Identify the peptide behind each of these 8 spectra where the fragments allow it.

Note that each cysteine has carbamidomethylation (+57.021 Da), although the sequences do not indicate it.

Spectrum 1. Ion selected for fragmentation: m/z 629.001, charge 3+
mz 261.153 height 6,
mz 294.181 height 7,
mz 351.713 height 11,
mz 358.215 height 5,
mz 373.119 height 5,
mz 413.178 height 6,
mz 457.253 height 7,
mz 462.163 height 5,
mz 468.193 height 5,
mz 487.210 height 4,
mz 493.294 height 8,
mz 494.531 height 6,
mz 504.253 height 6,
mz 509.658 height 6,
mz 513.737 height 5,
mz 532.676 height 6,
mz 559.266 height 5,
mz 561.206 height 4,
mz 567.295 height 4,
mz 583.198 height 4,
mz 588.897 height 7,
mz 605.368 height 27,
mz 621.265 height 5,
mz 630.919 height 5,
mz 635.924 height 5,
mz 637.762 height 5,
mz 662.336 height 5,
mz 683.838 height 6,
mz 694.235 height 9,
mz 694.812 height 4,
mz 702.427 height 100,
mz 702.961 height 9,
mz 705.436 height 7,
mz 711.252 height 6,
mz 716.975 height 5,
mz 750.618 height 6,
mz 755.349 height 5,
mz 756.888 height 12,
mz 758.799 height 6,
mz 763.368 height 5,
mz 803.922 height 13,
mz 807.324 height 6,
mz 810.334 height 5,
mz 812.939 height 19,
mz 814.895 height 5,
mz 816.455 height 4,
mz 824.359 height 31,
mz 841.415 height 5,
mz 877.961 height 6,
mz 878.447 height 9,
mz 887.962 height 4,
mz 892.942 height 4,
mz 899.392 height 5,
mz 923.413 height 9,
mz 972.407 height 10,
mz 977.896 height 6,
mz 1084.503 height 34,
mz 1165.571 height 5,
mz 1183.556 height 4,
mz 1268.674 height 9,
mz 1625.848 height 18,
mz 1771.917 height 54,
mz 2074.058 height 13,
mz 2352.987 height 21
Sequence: IFIQDHTNDVPLFLGR (prob. 0.70)
Ion assignments: 702.427 (y6+), 1771.917 (y15+), 1084.503 (b9+), 605.368 (y5+), 812.939 (y14++), 803.922 (y14-H2O++), 351.713 (y6++), 1268.674 (y11+), 683.838 (y12-NH3++), 877.961 (y15-NH3++), 1165.571 (b10-H2O+), 1183.556 (b10+)

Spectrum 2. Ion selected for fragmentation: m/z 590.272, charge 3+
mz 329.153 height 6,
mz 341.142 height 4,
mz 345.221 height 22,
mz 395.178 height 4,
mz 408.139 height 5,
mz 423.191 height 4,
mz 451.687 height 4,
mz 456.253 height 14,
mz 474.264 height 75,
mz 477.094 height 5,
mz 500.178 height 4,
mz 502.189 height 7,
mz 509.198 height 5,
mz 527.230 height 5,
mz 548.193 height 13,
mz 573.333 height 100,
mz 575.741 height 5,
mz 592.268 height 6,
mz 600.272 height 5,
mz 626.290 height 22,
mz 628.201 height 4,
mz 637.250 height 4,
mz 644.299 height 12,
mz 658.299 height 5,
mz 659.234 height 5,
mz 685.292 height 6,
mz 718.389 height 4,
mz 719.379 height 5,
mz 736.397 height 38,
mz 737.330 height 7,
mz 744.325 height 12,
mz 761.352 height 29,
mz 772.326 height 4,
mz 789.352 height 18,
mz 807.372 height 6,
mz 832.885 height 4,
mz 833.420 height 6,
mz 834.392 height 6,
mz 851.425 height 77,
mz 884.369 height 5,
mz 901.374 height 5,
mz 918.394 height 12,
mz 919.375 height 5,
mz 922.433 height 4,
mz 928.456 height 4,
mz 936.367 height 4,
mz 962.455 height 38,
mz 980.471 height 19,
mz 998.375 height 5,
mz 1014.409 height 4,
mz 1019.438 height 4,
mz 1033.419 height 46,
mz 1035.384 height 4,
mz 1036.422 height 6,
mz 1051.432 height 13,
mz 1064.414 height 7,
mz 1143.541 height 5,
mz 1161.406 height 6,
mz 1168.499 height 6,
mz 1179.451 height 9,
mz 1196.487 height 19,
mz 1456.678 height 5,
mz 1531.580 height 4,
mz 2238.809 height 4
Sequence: NKDQGT[Dehydrated]YEDYVEGLR (prob. 0.65); alternatively NKD[Dehydrated]QGTYEDYVEGLR (prob. 0.10)
The peaks do not settle the modification site.
Ion assignments (first sequence): 573.333 (y5+), 851.425 (y7+), 474.264 (y4+), 1033.419 (b9+), 962.455 (y8-H2O+), 736.397 (y6+), 761.352 (a7+), 345.221 (y3+), 626.290 (b6+), 980.471 (y8+), 1196.487 (b10+), 789.352 (b7+), 456.253 (y4-H2O+), 918.394 (b8+), 1179.451 (b10-NH3+), 833.420 (y7-H2O+), 834.392 (y7-NH3+), 901.374 (b8-NH3+), 408.139 (int(YED)), 1143.541 (y9+), 719.379 (y6-NH3+), 772.326 (b7-NH3+), 395.178 (b7++), 341.142 (b3-NH3+), 718.389 (y6-H2O+)

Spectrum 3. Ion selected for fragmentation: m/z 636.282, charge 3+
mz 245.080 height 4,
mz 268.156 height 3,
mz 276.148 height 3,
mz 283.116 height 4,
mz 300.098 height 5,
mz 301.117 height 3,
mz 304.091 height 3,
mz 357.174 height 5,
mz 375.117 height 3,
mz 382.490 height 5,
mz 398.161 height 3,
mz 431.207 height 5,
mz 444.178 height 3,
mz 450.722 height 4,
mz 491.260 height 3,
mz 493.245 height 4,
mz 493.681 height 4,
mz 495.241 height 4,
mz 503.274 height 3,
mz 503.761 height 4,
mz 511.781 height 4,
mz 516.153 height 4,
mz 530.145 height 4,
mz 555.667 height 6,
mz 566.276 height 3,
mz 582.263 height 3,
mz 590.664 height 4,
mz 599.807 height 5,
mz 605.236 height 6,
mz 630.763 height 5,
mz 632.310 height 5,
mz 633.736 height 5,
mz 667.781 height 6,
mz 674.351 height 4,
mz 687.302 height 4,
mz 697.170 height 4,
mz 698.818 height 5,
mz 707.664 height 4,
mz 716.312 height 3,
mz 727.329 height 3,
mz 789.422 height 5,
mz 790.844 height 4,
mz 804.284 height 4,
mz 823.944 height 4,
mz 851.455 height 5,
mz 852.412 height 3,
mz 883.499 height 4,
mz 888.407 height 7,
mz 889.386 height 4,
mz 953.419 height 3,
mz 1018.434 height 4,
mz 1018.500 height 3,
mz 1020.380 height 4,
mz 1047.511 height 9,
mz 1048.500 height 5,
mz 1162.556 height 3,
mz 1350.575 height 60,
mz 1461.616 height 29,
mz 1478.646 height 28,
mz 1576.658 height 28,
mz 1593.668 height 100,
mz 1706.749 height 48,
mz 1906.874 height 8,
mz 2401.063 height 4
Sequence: EAIN[Deamidated]QGMDEELERDEK (prob. 0.50)
Ion assignments: 1593.668 (y13+), 1350.575 (y11+), 1706.749 (y14+), 1461.616 (y12-NH3+), 1478.646 (y12+), 1576.658 (y13-NH3+), 1047.511 (y8+), 789.422 (y6+), 357.174 (int(IN[Deamidated]Q)), 450.722 (y7-H2O++), 889.386 (y15++), 301.117 (int(N[Deamidated]QG))

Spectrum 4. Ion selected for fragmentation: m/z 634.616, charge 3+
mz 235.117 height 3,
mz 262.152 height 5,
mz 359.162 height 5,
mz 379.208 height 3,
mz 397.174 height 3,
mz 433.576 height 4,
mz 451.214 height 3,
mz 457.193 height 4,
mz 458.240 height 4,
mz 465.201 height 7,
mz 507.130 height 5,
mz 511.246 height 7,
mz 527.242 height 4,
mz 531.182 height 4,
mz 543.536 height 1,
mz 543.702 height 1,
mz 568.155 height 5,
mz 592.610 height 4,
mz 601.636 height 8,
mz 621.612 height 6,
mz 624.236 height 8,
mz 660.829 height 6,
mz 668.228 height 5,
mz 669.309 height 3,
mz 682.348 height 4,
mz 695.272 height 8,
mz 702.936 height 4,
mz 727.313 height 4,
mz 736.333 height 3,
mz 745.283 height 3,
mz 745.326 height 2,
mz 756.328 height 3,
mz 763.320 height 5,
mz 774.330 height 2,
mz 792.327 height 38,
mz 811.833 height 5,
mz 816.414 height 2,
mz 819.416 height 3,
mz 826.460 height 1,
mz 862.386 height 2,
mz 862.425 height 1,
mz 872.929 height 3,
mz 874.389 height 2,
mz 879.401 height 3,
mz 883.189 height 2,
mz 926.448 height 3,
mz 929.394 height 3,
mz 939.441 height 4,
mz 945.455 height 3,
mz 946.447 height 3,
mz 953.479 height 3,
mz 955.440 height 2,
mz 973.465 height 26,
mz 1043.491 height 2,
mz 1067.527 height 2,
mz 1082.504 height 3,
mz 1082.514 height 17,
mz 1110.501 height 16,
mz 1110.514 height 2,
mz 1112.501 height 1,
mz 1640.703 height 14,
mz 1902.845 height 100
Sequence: EYRPCGPLHPASCN[Deamidated]SR (prob. 0.90)
Theoretical neutral mass: 1900.8309 Da
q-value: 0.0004
Residues the ladder does not order: E1-R3, P4-G6, P7-L8, S12-N14, S15-R16
Ion assignments: 792.327 (y7+), 973.465 (b8+), 1082.514 (a9+), 1640.703 (b14+), 695.272 (y6+), 624.236 (y5+), 465.201 (y8++), 763.320 (b6+), 811.833 (b14-H2O++), 359.162 (y3-H2O+), 262.152 (y2+), 727.313 (y13++), 929.394 (y8+), 774.330 (y7-H2O+), 955.440 (b8-H2O+), 1110.514 (b9+)

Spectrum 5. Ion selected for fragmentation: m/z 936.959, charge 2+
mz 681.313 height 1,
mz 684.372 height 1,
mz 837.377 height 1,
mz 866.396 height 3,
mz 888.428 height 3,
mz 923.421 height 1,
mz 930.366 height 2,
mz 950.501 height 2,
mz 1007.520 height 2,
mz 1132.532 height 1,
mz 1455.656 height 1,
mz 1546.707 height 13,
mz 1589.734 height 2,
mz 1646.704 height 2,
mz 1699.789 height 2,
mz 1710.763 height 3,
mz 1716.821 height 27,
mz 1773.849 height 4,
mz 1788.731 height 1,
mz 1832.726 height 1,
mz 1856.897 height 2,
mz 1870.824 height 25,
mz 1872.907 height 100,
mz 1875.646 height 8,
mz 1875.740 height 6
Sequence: no reliable match

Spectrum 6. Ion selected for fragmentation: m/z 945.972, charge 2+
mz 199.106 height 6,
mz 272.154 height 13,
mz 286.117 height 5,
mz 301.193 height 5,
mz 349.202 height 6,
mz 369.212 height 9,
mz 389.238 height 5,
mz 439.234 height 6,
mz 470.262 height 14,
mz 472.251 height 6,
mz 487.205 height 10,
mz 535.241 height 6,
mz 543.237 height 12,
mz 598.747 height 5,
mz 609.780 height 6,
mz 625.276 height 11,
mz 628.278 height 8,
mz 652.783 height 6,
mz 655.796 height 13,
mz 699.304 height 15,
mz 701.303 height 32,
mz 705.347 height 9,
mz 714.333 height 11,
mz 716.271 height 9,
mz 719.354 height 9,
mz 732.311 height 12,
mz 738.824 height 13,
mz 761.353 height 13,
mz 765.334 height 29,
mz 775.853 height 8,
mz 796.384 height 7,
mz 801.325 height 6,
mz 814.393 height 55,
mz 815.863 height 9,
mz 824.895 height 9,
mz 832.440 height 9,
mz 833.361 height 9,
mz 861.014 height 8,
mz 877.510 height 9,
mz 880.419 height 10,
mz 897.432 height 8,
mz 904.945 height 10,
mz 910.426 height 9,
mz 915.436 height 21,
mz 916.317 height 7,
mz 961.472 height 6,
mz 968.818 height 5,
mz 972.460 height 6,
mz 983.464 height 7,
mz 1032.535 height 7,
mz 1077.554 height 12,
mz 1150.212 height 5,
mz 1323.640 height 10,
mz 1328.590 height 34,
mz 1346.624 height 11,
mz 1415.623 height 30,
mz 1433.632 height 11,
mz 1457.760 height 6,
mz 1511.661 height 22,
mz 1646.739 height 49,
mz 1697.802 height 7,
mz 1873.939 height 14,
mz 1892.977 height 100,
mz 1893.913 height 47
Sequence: VATAQDDITGDGTTSNVLI (prob. 0.90)
Theoretical neutral mass: 1889.9218 Da
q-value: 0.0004
Residues the ladder does not order: V1-D7, D11-T14, N16-V17
Ion assignments: 814.393 (b8+), 1646.739 (b17+), 1328.590 (b14-H2O+), 701.303 (b7+), 1415.623 (b15-H2O+), 915.436 (b9+), 1077.554 (y11+), 1433.632 (b15+), 1346.624 (b14+), 897.432 (b9-H2O+), 796.384 (b8-H2O+), 972.460 (b10+)

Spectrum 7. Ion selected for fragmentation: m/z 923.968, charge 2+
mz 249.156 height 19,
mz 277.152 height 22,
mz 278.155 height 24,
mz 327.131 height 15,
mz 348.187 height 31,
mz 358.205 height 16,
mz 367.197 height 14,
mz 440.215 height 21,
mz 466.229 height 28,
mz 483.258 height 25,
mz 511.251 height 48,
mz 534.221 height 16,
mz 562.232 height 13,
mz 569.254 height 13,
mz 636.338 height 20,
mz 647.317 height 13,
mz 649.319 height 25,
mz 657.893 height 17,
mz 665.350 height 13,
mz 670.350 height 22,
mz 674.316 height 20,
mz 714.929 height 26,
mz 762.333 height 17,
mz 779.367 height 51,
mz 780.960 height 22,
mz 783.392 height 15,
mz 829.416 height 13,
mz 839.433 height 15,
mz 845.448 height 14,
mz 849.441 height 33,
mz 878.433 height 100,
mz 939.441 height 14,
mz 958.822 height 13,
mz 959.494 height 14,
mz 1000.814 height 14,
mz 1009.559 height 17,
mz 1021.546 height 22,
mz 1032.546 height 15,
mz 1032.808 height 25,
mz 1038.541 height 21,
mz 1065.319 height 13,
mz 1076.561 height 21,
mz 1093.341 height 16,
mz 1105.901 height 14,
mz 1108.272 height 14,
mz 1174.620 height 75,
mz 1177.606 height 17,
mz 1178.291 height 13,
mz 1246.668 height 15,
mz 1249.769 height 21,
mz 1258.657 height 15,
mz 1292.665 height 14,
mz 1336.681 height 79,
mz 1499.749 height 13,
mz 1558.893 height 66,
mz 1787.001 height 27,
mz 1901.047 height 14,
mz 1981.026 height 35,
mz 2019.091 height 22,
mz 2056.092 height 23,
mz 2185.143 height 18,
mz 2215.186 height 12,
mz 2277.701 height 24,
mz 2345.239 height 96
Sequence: YLAYYPNLSLEEMLK (prob. 0.99)
Theoretical neutral mass: 1845.9223 Da
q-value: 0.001
Residues the ladder does not order: Y1-L2, N7-L8, S9-L10, E11-K15
Ion assignments: 1336.681 (y11+), 511.251 (b4+), 849.441 (y7+), 348.187 (b3+), 483.258 (a4+), 649.319 (y5+), 277.152 (b2+), 1076.561 (y9+), 674.316 (b5+), 249.156 (a2+), 1499.749 (y12+)

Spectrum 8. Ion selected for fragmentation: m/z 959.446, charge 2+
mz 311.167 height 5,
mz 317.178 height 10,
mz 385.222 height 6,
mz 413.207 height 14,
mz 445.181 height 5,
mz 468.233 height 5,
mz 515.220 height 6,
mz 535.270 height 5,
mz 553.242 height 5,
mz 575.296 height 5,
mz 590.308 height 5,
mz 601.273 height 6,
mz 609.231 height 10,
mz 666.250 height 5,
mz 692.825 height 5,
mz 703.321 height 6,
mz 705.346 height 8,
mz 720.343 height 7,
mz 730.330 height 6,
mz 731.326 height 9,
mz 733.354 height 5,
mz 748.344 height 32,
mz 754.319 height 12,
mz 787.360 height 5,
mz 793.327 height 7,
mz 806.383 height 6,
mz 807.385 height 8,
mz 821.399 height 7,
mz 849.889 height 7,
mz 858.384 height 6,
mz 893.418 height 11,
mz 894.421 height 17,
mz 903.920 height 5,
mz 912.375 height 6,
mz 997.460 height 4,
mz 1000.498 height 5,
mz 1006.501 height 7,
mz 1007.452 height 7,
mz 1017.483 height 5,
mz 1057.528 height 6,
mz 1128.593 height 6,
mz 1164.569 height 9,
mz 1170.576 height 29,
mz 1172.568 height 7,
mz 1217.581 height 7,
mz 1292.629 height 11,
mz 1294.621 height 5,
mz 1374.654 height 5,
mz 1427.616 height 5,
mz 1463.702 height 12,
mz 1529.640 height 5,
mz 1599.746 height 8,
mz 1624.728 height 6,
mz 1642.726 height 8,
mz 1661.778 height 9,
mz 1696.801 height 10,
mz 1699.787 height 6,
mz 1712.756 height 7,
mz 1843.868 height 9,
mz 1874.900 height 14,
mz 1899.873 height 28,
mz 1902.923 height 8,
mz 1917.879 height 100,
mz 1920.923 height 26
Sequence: GYGYGQGAGTLSTDKGESLG (prob. 0.90)
Theoretical neutral mass: 1916.8752 Da
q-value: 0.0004
Residues the ladder does not order: G1-Q6, G7-A8, G9-T10, K15-E17, S18-G20
Ion assignments: 1917.879 (parent+), 748.344 (b16-H2O++), 754.319 (b8+), 1292.629 (y14+), 893.418 (y9+), 609.231 (b6-NH3+), 1164.569 (y12+), 705.346 (y7+), 1642.726 (b17+), 1007.452 (b11-H2O+), 1006.501 (y10+), 793.327 (b9-H2O+), 1217.581 (y13-H2O+), 1624.728 (b17-H2O+), 912.375 (b10+), 806.383 (y8+), 590.308 (y6+), 666.250 (b7-NH3+)

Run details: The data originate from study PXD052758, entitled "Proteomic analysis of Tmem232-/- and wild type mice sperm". Sample species: Mus musculus. Proteins were proteolysed with trypsin. Acquisition was done on timsTOF Pro. Multiply charged fragments may be listed at their singly charged m/z, since the data were charge-deconvoluted.